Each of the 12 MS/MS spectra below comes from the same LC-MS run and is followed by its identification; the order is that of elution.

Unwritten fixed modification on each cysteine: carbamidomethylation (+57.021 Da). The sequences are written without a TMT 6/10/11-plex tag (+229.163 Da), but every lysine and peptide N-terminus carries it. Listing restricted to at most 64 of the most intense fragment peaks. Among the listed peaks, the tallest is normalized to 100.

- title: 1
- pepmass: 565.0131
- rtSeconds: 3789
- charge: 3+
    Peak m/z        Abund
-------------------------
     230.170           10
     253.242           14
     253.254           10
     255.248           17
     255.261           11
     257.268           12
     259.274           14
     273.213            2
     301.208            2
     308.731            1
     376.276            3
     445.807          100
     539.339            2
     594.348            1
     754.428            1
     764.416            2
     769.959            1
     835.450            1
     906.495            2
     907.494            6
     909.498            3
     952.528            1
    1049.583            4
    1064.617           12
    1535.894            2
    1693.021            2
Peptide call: GKPPTSQYK - 0.90
Monoisotopic mass: 1692.0179 Da | Explained intensity: 10% | Order not fixed by the main ion series: G1-K2, P4-T5, S6-Q7
Ions assigned: 230.170 [whole tag] | 376.276 [y1] | 539.339 [y2] | 754.428 [y4] | 952.528 [y6] | 1049.583 [y7] | 1693.021 [precursor]

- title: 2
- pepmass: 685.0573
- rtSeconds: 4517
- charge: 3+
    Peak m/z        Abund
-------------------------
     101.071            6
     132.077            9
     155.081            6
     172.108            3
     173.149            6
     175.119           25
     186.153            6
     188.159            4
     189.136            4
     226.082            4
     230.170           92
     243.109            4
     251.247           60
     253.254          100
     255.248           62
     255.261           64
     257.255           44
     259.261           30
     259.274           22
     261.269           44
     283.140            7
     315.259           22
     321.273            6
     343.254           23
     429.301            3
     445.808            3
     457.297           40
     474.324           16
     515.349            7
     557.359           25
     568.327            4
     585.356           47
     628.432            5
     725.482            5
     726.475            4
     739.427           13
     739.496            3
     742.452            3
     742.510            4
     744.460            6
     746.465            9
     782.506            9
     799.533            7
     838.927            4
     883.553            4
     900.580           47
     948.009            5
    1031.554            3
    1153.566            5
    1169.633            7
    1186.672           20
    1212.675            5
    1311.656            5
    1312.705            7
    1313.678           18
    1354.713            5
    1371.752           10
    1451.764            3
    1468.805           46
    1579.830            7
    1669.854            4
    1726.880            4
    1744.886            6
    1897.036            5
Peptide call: INQPGQGGGDTGPLKR - 0.99
Monoisotopic mass: 2052.1482 Da | Explained intensity: 45% | Protein: Far upstream element-binding protein (MGAL_10B027877, A0A8B6FWW3) | Order not fixed by the main ion series: G7-D10, P13-K15
Ions assigned: 101.071 [Imm-Q] | 175.119 [y1] | 230.170 [whole tag] | 243.109 [int. GQG] | 283.140 [int. QPG] | 315.259 [a1] | 343.254 [b1] | 429.301 [a2] | 457.297 [b2] | 515.349 [y2-NH3] | 557.359 [a3] | 568.327 [b3-NH3] | 585.356 [b3] | 628.432 [y3-NH3] | 725.482 [y4-NH3] | 739.427 [b5] | 742.510 [y4] | 782.506 [y5-NH3] | 799.533 [y5] | 883.553 [y6-NH3] | 900.580 [y6] | 1186.672 [y10] | 1311.656 [b12] | 1354.713 [y12-NH3] | 1371.752 [y12] | 1468.805 [y13] | 1579.830 [y14-NH3]

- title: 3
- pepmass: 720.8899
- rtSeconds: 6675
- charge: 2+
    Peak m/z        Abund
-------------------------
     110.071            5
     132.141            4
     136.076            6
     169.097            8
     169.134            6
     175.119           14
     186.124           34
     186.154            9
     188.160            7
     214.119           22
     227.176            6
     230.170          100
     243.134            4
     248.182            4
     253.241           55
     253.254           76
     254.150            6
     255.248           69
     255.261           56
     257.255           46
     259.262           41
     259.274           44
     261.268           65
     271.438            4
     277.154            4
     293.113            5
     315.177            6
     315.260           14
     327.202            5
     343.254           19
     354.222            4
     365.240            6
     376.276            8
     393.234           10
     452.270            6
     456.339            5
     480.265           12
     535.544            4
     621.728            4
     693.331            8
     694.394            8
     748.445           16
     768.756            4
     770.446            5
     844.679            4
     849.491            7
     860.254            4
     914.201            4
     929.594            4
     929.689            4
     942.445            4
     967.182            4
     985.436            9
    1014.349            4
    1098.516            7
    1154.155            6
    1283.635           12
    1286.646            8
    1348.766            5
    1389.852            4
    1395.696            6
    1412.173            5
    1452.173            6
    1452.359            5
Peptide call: IIYETMTNAR - 0.90
Monoisotopic mass: 1439.7645 Da | Explained intensity: 21% | Protein: Nucleolysin TIA-1/TIAR (MGAL_10B070940, A0A8B6E3L4) | Order not fixed by the main ion series: Y3-E4, M6-A9
Ions assigned: 136.076 [Imm-Y] | 175.119 [y1] | 230.170 [whole tag] | 315.260 [a1] | 343.254 [b1] | 456.339 [b2] | 693.331 [y6] | 748.445 [b4] | 849.491 [b5] | 985.436 [y8] | 1098.516 [y9]

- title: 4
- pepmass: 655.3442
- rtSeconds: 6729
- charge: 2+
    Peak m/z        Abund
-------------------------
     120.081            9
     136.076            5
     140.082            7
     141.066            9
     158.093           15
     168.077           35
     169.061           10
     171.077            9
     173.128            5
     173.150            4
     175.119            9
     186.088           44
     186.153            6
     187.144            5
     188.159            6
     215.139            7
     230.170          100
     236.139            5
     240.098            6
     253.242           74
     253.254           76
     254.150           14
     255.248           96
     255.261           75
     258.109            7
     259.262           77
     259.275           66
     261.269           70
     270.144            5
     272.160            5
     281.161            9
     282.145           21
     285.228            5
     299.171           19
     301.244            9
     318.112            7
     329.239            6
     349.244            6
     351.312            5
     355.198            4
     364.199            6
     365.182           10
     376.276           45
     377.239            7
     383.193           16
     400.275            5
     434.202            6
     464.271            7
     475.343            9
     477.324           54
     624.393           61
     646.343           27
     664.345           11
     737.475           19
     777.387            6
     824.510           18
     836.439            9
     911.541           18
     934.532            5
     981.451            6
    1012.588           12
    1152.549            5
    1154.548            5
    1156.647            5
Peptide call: VAMDMITSGR - 0.90
Monoisotopic mass: 1308.6733 Da | Explained intensity: 15% | Protein: Peroxisomal bifunctional enzyme (MGAL_10B016883, A0A8B6C3S0) | Order not fixed by the main ion series: M3-D4, I6-G9
Ions assigned: 158.093 [y1-NH3] | 175.119 [y1] | 230.170 [whole tag] | 301.244 [a1] | 329.239 [b1] | 400.275 [b2] | 646.343 [b4] | 664.345 [y6] | 777.387 [b5] | 981.451 [y9]

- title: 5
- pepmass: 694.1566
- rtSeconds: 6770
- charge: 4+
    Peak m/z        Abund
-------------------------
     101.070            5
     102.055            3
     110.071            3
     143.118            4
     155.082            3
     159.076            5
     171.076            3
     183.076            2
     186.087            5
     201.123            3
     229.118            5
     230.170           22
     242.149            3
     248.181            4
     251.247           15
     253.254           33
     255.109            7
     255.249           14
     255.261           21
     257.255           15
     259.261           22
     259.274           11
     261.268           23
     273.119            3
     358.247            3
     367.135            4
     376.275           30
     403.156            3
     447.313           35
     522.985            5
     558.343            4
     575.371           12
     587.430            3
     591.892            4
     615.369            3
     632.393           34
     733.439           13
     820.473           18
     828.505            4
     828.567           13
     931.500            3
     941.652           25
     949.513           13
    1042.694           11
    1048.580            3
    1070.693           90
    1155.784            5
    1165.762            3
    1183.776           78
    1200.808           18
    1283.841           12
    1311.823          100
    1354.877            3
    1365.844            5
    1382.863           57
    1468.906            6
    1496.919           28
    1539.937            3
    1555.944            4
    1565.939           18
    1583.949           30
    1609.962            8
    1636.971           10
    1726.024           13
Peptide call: KQLLELQANSAAVESTGQAK - 0.99
Monoisotopic mass: 2772.5954 Da | Explained intensity: 65% | Protein: Major vault protein (MGAL_10B062589, A0A8B6C847) | Order not fixed by the main ion series: Q7-A8
Ions assigned: 101.070 [Imm-Q] | 102.055 [Imm-E] | 159.076 [int. SA] | 186.087 [int. AN] | 201.123 [int. VE-CO] | 229.118 [int. VE] | 230.170 [whole tag] | 242.149 [int. QL] | 255.109 [int. ANS-H2O] | 273.119 [int. ANS] | 358.247 [b2(2+)] | 376.275 [y1] | 447.313 [y2] | 558.343 [y3-NH3] | 575.371 [y3] | 587.430 [b1] | 615.369 [y4-NH3] | 632.393 [y4] | 733.439 [y5] | 820.473 [y6] | 828.567 [b3] | 931.500 [y7-H2O] | 941.652 [b4] | 949.513 [y7] | 1042.694 [a5] | 1048.580 [y8] | 1070.693 [b5] | 1155.784 [a6] | 1165.762 [b6-H2O] | 1183.776 [b6] | 1354.877 [a8] | 1365.844 [b8-NH3] | 1382.863 [b8] | 1496.919 [b9] | 1565.939 [b10-H2O] | 1583.949 [b10] | 1636.971 [b11-H2O] | 1726.024 [b12]

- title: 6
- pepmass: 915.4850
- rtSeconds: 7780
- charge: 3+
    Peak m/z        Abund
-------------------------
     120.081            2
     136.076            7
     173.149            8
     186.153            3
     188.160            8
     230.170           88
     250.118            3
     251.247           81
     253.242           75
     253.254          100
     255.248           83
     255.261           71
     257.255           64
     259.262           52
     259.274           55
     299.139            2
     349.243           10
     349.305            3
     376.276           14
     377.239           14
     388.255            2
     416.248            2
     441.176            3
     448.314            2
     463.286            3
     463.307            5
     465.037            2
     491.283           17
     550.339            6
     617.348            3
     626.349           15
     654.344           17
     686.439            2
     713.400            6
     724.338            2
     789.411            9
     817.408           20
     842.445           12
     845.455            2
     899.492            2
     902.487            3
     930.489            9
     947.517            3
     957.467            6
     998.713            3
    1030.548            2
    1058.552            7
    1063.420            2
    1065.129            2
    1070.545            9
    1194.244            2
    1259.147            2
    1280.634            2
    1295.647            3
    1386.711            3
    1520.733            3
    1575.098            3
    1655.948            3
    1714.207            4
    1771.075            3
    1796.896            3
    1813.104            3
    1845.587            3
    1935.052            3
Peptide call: FNYYLQSGKDIDEYSSK - 0.99
Monoisotopic mass: 2743.4313 Da | Explained intensity: 29% | Protein: Uncharacterized protein (MGAL_10B019598, A0A8B6FN32) | Order not fixed by the main ion series: S7-D10
Ions assigned: 120.081 [Imm-F] | 136.076 [Imm-Y] | 230.170 [whole tag] | 349.243 [a1] | 376.276 [y1] | 377.239 [b1] | 463.286 [a2] | 463.307 [y2] | 491.283 [b2] | 550.339 [y3] | 626.349 [a3] | 654.344 [b3] | 713.400 [y4] | 789.411 [a4] | 817.408 [b4] | 842.445 [y5] | 930.489 [b5] | 957.467 [y6] | 1058.552 [b6] | 1070.545 [y7]

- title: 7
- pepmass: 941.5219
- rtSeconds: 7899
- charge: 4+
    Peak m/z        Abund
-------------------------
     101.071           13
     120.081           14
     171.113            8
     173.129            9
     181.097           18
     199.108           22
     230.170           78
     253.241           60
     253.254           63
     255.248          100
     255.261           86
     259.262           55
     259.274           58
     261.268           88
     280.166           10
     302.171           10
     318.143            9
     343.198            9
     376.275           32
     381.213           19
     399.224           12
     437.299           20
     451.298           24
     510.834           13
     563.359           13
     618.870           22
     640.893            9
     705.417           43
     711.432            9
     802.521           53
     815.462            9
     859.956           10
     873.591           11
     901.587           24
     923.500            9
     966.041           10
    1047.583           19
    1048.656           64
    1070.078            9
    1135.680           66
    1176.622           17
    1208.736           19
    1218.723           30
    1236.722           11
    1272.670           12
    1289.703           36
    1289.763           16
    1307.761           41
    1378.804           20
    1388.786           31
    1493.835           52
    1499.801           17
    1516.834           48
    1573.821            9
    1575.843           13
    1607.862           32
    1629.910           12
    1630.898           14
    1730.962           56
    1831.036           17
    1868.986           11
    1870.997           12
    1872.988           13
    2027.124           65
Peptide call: KSQVFSTAADNQPTVTIQVLEGERPMTK - 0.99
Monoisotopic mass: 3762.0594 Da | Explained intensity: 57% | Order not fixed by the main ion series: K1-Q3, Q12-P13, T14-V15, G22-R24, P25-T27
Ions assigned: 101.071 [Imm-Q] | 120.081 [Imm-F] | 171.113 [int. PT-CO] | 181.097 [int. PT-H2O] | 199.108 [int. PT] | 230.170 [whole tag] | 302.171 [int. TVT] | 343.198 [int. TIQ] | 376.275 [y1] | 399.224 [int. PTVT] | 451.298 [b4(2+)] | 618.870 [b7(2+)] | 705.417 [y4] | 802.521 [b3] | 815.462 [y12(2+)] | 859.956 [b12-NH3(2+)] | 873.591 [a4] | 901.587 [b4] | 966.041 [y15(2+)] | 1047.583 [y7] | 1048.656 [b5] | 1070.078 [y17-NH3(2+)] | 1135.680 [b6] | 1176.622 [y8] | 1208.736 [a7] | 1218.723 [b7-H2O] | 1236.722 [b7] | 1272.670 [y9-NH3] | 1289.703 [y9] | 1289.763 [b8-H2O] | 1307.761 [b8] | 1378.804 [b9] | 1388.786 [y10] | 1493.835 [b10] | 1499.801 [y11-NH3] | 1516.834 [y11] | 1607.862 [b11] | 1629.910 [y12] | 1730.962 [y13]

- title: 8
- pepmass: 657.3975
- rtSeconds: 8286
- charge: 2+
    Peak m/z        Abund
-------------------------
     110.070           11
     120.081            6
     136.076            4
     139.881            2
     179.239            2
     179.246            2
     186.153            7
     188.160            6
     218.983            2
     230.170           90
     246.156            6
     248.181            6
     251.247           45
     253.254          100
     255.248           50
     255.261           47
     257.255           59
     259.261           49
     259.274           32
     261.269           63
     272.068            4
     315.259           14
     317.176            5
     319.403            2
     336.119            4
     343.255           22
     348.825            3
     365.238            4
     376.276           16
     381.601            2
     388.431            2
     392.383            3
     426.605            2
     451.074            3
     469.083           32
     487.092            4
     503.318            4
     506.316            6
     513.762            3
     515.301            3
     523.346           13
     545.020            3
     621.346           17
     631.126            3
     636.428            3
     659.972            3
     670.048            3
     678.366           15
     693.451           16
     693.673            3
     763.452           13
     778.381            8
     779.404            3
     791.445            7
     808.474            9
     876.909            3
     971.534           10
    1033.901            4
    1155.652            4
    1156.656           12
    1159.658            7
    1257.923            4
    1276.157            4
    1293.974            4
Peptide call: LYDGLFK - 0.99
Monoisotopic mass: 1312.7797 Da | Explained intensity: 29% | Protein: DNA damage-binding protein 1 (MGAL_10B061442, A0A8B6G855) | Order not fixed by the main ion series: none
Ions assigned: 120.081 [Imm-F] | 136.076 [Imm-Y] | 230.170 [whole tag] | 315.259 [a1] | 343.255 [b1] | 376.276 [y1] | 506.316 [b2] | 523.346 [y2] | 621.346 [b3] | 636.428 [y3] | 678.366 [b4] | 693.451 [y4] | 763.452 [a5] | 791.445 [b5] | 808.474 [y5] | 971.534 [y6]

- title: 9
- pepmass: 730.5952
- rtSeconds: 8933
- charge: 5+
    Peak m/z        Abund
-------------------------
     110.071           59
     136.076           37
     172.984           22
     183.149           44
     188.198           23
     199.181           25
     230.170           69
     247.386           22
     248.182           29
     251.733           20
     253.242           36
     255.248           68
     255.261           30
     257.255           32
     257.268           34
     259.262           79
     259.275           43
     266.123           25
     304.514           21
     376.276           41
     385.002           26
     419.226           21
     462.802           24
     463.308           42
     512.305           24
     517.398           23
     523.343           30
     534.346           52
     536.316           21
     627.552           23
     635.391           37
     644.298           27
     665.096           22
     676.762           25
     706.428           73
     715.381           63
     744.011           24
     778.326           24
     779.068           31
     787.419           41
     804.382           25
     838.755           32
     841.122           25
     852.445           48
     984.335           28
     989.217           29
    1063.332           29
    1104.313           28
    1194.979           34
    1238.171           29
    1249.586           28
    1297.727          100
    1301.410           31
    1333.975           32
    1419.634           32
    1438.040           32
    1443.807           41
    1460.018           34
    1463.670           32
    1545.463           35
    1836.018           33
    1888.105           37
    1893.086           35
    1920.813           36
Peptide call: EVEQHIPEHCIFASNTSALPINLIATASK - 0.90
Monoisotopic mass: 3647.9387 Da | Explained intensity: 21% | Protein: Trifunctional enzyme subunit alpha, mitochondrial (MGAL_10B033388, A0A8B6CMG1) | Order not fixed by the main ion series: E1-Q4, I6-I24
Ions assigned: 110.071 [Imm-H] | 230.170 [whole tag] | 376.276 [y1] | 463.308 [y2] | 534.346 [y3] | 635.391 [y4] | 706.428 [y5] | 715.381 [b4] | 852.445 [b5]

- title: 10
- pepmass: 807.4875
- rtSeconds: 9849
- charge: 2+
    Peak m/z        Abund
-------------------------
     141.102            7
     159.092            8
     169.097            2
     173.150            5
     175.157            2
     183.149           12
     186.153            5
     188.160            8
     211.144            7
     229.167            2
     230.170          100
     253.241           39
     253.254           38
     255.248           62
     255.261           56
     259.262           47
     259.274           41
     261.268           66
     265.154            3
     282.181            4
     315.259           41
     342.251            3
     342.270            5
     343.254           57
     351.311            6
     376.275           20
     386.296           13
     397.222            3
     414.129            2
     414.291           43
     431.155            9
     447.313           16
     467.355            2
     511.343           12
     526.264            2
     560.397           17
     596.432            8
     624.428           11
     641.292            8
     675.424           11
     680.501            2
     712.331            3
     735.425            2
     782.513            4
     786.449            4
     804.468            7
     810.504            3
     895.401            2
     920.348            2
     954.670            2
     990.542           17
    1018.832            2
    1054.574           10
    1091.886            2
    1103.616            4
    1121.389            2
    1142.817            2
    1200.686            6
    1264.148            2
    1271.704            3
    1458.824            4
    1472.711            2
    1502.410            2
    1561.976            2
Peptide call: LAPIWEDLAK - 0.99
Monoisotopic mass: 1612.9594 Da | Explained intensity: 49% | Protein: Thioredoxin domain-containing protein 5 (MGAL_10B041593, A0A8B6BT38) | Order not fixed by the main ion series: none
Ions assigned: 159.092 [Imm-W] | 230.170 [whole tag] | 282.181 [int. API] | 315.259 [a1] | 343.254 [b1] | 376.275 [y1] | 386.296 [a2] | 397.222 [int. PIW] | 414.291 [b2] | 431.155 [int. WED] | 447.313 [y2] | 511.343 [b3] | 526.264 [int. PIWE] | 560.397 [y3] | 596.432 [a4] | 624.428 [b4] | 641.292 [int. PIWED] | 675.424 [y4] | 782.513 [a5] | 786.449 [y5-H2O] | 804.468 [y5] | 810.504 [b5] | 990.542 [y6] | 1054.574 [b7] | 1103.616 [y7] | 1200.686 [y8]

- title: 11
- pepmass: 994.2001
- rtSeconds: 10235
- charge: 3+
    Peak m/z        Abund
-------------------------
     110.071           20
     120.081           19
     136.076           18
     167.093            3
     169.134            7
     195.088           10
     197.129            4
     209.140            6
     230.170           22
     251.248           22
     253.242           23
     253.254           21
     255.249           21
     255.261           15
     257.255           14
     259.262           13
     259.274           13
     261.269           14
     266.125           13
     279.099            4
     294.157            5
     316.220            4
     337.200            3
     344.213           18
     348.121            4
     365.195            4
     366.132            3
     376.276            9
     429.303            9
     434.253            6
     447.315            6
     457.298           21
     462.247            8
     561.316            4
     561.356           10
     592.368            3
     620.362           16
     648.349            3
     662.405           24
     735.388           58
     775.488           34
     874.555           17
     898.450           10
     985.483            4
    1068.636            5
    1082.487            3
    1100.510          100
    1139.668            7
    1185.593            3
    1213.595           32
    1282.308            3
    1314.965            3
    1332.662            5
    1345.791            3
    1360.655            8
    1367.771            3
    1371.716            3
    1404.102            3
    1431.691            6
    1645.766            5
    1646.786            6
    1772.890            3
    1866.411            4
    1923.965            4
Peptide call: NIYDYSDLFAVDPVAGHVLTNAK - 0.99
Monoisotopic mass: 2979.5748 Da | Explained intensity: 72% | Protein: cellulase (MGAL_10B058072, A0A8B6CAT4) | Order not fixed by the main ion series: V11-V14, G16-H17
Ions assigned: 110.071 [Imm-H] | 120.081 [Imm-F] | 136.076 [Imm-Y] | 167.093 [int. GH-CO] | 169.134 [int. PV-CO] | 195.088 [int. GH] | 197.129 [int. PV] | 230.170 [whole tag] | 266.125 [int. AGH] | 279.099 [int. YD] | 294.157 [int. GHV] | 316.220 [a1] | 344.213 [b1] | 348.121 [int. DYS-H2O] | 365.195 [int. VAGH] | 366.132 [int. DYS] | 376.276 [y1] | 429.303 [a2] | 447.315 [y2] | 457.298 [b2] | 462.247 [int. PVAGH] | 561.316 [int. PVAGHV] | 561.356 [y3] | 592.368 [a3] | 620.362 [b3] | 662.405 [y4] | 735.388 [b4] | 775.488 [y5] | 874.555 [y6] | 898.450 [b5] | 985.483 [b6] | 1068.636 [y8] | 1100.510 [b7] | 1139.668 [y9] | 1185.593 [a8] | 1213.595 [b8] | 1332.662 [a9] | 1360.655 [b9] | 1431.691 [b10]

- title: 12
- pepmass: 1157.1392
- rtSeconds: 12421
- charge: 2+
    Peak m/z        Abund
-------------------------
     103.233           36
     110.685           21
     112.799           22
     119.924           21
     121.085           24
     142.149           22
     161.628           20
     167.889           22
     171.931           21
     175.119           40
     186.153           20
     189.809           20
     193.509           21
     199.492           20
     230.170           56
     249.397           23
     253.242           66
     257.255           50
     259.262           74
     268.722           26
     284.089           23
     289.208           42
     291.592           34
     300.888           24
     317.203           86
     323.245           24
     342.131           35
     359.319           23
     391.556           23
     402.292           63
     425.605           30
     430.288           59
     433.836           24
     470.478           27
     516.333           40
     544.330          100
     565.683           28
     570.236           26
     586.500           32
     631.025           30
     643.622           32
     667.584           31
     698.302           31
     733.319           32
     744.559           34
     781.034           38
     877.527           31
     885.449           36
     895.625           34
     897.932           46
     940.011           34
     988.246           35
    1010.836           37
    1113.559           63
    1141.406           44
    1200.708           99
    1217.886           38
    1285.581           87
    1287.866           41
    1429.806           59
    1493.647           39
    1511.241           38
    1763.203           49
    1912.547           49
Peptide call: SLNPEDIDQLITIGGMVIR - 0.90
Monoisotopic mass: 2312.2613 Da | Explained intensity: 31% | Protein: DNA replication licensing factor MCM4 (MGAL_10B074001, A0A8B6FTE0) | Order not fixed by the main ion series: P4-D6, I7-D8, Q9-I18
Ions assigned: 175.119 [y1] | 230.170 [whole tag] | 289.208 [a1] | 317.203 [b1] | 342.131 [int. PED] | 402.292 [a2] | 430.288 [b2] | 516.333 [a3] | 544.330 [b3] | 698.302 [int. PEDIDQ] | 885.449 [b6] | 1113.559 [b8] | 1200.708 [y11]

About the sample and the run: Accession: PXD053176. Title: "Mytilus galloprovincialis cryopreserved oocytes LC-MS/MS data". Biological source: Mytilus galloprovincialis. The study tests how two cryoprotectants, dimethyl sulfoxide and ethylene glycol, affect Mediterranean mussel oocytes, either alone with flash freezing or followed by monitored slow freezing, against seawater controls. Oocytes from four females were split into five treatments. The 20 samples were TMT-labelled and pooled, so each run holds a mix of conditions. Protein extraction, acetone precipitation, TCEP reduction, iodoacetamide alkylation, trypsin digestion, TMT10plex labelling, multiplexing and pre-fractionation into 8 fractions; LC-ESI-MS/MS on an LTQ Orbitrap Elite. Experimental condition: material: oocytes; multiplexed conditions: seawater control, DMSO 1.5 M, ethylene glycol 1.5 M, each cryoprotectant with flash freezing or monitored slow freezing; fraction: 6. Enzymatic digestion was performed using trypsin. Instrument for these spectra: LTQ Orbitrap Elite.